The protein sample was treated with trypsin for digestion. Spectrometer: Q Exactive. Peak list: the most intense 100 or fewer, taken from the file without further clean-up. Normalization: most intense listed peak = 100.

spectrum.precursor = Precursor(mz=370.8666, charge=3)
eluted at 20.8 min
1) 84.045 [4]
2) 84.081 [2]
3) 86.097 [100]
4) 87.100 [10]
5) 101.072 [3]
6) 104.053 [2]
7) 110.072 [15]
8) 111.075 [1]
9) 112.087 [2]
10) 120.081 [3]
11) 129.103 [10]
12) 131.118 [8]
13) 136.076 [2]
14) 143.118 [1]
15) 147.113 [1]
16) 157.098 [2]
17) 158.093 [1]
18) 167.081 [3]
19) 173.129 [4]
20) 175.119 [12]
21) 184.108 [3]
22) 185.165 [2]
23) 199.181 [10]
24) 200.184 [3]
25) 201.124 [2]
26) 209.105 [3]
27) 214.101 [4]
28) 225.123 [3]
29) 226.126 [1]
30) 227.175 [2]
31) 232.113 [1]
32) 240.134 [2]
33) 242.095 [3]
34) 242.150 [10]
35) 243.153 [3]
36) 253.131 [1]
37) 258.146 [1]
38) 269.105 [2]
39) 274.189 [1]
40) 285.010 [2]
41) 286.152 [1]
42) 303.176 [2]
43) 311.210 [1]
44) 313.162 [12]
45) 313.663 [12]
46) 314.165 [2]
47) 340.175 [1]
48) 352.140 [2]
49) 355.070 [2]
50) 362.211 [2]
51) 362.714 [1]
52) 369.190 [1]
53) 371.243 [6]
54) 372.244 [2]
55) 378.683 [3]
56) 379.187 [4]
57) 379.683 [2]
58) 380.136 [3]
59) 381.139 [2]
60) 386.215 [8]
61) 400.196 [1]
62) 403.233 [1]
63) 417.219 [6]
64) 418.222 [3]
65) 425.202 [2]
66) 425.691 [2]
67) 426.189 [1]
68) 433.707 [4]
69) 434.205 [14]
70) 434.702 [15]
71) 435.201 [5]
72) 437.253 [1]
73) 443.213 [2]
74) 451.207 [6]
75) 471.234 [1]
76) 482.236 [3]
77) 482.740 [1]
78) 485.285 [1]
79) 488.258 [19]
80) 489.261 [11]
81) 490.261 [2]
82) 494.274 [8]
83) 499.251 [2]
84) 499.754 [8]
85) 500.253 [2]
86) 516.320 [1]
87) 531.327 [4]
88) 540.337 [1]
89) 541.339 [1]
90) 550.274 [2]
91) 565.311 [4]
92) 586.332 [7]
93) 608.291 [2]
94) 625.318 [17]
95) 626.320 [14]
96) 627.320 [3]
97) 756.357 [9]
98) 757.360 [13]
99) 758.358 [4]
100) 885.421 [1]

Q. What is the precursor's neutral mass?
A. The m/z less the proton mass (1.00728), all multiplied by 3, is 1109.578 Da.

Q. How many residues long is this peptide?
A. 9 residues long.

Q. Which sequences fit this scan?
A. ILQMHANQR
Probability correct: 99%

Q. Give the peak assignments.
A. immonium L/I (86.097) | y4 (488.258) | y5 (625.318) | immonium H (110.072) | y5^2 (313.162) | y1 (175.119) | y4 isotope (489.261) | a2 (199.181) | internal-LQ (242.150) | immonium L/I isotope (87.100) | y6 (756.357) | internal-HANQ (451.207) | y3 (417.219) | immonium Q-NH3 (84.045) | internal-HA (209.105) | immonium Q (101.072) | y6^2 (378.683) | a2 isotope (200.184) | internal-LQ isotope (243.153) | y3 isotope (418.222) | internal-MH (269.105) | y5-NH3 (608.291) | y8^2 (499.251) | b2 (227.175) | immonium R-NH3 (112.087) | y2 (303.176) | y4 2nd isotope (490.261) | immonium M (104.053) | y1-NH3 (158.093) | y2-NH3 (286.152) | y4-NH3 (471.234) | immonium H isotope (111.075) | y3-NH3 (400.196)